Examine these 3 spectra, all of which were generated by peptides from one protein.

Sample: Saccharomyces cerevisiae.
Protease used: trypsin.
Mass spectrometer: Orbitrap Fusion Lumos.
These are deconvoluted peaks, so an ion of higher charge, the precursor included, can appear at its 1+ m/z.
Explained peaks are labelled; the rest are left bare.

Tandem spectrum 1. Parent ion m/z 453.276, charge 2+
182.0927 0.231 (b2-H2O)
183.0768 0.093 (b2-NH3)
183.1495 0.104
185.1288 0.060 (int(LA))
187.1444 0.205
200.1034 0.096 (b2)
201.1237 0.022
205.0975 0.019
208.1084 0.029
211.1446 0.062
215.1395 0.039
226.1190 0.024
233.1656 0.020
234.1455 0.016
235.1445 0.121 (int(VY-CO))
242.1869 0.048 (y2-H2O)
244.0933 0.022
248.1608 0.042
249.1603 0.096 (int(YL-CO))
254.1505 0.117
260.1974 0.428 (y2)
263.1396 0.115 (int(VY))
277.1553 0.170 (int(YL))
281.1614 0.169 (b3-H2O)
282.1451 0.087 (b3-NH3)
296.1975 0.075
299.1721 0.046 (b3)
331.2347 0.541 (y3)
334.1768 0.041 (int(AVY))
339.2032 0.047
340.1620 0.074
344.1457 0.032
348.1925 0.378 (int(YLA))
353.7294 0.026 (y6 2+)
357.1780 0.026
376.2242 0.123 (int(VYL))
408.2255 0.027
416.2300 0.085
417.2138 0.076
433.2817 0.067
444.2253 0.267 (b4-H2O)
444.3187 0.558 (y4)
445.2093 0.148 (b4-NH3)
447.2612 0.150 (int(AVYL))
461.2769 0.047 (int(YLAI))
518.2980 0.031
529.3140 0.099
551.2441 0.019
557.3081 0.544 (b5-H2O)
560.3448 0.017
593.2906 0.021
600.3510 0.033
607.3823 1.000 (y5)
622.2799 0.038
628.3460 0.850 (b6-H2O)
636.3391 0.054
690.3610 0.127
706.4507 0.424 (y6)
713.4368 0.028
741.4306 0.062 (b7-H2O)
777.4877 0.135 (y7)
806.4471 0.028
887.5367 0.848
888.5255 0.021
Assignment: QAVYLAIK (99%)

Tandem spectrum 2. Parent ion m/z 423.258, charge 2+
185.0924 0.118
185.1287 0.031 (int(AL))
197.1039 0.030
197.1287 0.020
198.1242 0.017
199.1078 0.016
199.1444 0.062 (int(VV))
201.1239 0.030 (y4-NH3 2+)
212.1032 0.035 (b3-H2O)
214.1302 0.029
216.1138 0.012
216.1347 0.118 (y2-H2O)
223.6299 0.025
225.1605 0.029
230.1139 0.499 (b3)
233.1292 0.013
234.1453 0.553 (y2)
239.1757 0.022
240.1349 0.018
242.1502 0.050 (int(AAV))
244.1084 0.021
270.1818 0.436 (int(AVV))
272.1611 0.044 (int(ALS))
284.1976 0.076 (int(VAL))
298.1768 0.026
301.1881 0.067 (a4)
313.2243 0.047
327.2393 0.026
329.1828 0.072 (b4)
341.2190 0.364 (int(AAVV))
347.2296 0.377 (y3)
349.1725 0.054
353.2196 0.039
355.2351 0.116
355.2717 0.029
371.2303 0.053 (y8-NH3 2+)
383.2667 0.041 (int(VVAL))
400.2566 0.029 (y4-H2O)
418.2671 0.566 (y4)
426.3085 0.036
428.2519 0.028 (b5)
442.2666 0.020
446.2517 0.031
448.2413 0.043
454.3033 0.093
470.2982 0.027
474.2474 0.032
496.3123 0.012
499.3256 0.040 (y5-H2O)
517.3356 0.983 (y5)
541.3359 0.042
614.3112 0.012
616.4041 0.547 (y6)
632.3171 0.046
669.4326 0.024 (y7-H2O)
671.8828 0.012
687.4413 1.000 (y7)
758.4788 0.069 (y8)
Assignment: SAAVVALSK (99%)

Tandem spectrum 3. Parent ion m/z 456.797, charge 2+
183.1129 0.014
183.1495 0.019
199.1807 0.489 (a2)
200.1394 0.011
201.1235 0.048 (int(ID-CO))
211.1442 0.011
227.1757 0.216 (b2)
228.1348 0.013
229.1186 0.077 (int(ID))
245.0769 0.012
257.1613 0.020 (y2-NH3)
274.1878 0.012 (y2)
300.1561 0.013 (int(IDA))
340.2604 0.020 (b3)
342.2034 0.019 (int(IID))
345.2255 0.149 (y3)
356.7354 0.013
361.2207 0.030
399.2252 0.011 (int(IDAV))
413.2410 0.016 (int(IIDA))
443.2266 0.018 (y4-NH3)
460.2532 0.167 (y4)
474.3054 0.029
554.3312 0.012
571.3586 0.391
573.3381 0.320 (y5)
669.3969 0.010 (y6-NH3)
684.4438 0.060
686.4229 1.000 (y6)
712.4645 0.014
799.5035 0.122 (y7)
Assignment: IIIIDAVR (99%)

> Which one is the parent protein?
Coatomer subunit gamma (SEC21, P32074).

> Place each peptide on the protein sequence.
QAVYLAIK (83-90), IIIIDAVR (395-402), SAAVVALSK (508-516).

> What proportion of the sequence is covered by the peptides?
Coverage: 25 of 935 residues, 3%.